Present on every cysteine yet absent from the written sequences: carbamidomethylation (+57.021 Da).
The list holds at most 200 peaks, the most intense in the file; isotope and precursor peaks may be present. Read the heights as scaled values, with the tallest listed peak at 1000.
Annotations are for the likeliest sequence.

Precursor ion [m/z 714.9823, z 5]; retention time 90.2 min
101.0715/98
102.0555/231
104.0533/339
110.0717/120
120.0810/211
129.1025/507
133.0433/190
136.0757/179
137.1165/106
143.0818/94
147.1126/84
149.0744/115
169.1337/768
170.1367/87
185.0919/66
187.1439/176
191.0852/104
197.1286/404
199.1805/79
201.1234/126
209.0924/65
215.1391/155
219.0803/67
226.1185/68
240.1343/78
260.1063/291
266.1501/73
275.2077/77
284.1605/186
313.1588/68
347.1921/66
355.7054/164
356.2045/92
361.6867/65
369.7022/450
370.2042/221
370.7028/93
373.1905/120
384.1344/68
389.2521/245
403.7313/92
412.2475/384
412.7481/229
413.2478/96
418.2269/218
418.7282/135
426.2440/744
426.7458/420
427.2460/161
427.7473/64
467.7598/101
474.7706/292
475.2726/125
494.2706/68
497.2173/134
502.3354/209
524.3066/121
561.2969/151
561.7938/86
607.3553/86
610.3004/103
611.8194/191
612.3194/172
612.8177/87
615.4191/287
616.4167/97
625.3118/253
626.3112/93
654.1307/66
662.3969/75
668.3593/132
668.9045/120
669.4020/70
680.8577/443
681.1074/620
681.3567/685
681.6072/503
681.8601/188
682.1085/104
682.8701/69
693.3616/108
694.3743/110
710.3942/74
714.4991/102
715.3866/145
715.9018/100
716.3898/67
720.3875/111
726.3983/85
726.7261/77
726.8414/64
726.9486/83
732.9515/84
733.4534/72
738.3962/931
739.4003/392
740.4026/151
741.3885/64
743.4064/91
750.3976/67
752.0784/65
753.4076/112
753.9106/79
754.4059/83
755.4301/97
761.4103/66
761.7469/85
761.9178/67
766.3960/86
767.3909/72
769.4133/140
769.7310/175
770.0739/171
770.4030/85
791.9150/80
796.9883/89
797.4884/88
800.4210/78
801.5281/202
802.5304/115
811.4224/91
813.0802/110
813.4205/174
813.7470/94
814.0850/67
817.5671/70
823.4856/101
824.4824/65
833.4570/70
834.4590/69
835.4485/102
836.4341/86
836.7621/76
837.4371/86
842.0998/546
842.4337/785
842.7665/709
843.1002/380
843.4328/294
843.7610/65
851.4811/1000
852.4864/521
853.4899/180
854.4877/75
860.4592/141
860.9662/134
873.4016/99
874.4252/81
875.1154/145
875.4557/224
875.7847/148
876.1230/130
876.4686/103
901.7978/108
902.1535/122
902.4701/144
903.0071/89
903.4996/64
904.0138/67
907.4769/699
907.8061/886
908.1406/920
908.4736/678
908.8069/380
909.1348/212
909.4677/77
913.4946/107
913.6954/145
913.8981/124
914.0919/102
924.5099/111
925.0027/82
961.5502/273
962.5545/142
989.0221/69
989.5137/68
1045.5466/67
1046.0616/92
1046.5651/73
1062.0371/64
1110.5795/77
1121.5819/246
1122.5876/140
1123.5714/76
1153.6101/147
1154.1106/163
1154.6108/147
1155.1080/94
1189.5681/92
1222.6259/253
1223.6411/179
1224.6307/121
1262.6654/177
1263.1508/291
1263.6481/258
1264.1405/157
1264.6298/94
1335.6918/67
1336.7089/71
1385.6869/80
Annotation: y1 at 147.1126 | y2 at 275.2077 | y3 at 389.2521 | y4 at 502.3354 | y5 at 615.4191 | y7 at 801.5281 | y8 at 961.5502 | y9 at 1121.5819 | y9++ at 561.2969 | y10 at 1222.6259 | y10++ at 611.8194 | y11++ at 668.3593 | y13++ at 753.4076 | y15++ at 860.4592 | y16++ at 924.5099 | y17++ at 989.0221 | y20++ at 1153.6101 | y20+++ at 769.4133 | y21+++ at 813.0802 | y22+++ at 842.0998 | y23+++ at 875.1154 | y24+++ at 907.4769 | y29+++ at 1110.5795 | b4 at 494.2706 | b5 at 625.3118 | b5++ at 313.1588 | b6 at 738.3962 | b6++ at 369.7022 | b7 at 851.4811 | b7++ at 426.2440 | b8++ at 474.7706 | b9++ at 524.3066 | b19++ at 1062.0371 | b24++ at 1385.6869 | y1-H2O at 129.1025 | b6-H2O at 720.3875 | a7 at 823.4856 | int PV-CO at 169.1337 | int LT-CO at 187.1439 | int SM-CO at 191.0852 | int PV at 197.1286 | int LT at 215.1391 | int SM at 219.0803 | int PVS-H2O at 266.1501 | int PVS at 284.1605 | int DHM at 384.1344 | int DHML at 497.2173 | immonium E at 102.0555 | immonium M at 104.0533 | immonium H at 110.0717 | immonium C(cam) at 133.0433 | int PV-CO M+1 at 170.1367 | b6++ M+1 at 370.2042 | b6++ M+2 at 370.7028 | b7++ M+1 at 426.7458 | b7++ M+2 at 427.2460 | b7++ M+3 at 427.7473 | b8++ M+1 at 475.2726 | y9++ M+1 at 561.7938 | y10++ M+1 at 612.3194 | y10++ M+2 at 612.8177 | y5 M+1 at 616.4167 | b5 M+1 at 626.3112 | b6 M+1 at 739.4003 | b6 M+2 at 740.4026 | y13++ M+1 at 753.9106 | y13++ M+2 at 754.4059 | y7 M+1 at 802.5304 | y21+++ M+1 at 813.4205 | a7 M+1 at 824.4824 | y22+++ M+1 at 842.4337 | y22+++ M+2 at 842.7665 | y22+++ M+3 at 843.1002 | b7 M+1 at 852.4864 | b7 M+2 at 853.4899 | b7 M+3 at 854.4877 | y15++ M+1 at 860.9662 | y23+++ M+1 at 875.4557 | y23+++ M+2 at 875.7847 | y23+++ M+3 at 876.1230 | y24+++ M+1 at 907.8061 | y24+++ M+2 at 908.1406 | y24+++ M+3 at 908.4736 | y8 M+1 at 962.5545 | y9 M+1 at 1122.5876 | y20++ M+1 at 1154.1106 | y20++ M+2 at 1154.6108 | y20++ M+3 at 1155.1080
Ranking:
  LKDHMLIPVSMSELEKVDGLLTCCSVLINKK - secure, 99%
PTMs: only the fixed ones; Chemical formula: C155H268N40O47S4; Monoisotopic mass: 3569.8693 Da; Error: +1.6 ppm; Cleavages seen: 24 of 30; Organism: Homo sapiens

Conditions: Source species: Homo sapiens. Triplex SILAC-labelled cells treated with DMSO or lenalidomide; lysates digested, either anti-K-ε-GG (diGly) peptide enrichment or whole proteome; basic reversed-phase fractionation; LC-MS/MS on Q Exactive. The enzyme used for digestion was trypsin. Fragmentation = HCD.